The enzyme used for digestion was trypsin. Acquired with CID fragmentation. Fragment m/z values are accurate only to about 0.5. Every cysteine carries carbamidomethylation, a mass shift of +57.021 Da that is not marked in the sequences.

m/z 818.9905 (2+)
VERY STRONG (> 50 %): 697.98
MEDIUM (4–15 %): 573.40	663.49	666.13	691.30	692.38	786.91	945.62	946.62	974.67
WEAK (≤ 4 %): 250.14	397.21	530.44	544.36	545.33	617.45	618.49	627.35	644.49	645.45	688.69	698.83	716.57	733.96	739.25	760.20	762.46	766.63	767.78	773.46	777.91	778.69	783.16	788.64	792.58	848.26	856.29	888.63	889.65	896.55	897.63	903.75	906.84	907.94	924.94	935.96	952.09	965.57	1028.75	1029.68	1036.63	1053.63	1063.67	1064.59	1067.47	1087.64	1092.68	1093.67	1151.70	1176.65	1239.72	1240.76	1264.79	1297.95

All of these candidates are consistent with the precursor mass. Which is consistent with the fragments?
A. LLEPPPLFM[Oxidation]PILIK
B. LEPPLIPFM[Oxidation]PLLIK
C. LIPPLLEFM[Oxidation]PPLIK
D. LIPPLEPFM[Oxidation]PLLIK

Final answer: B, LEPPLIPFM[Oxidation]PLLIK.

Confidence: 0.99
Ion assignments:
y(9)++ 544.36
b(6) 663.49
y(12)++ 697.98
b(8)-H2O 889.65
y(8) 974.67
b(11) 1264.79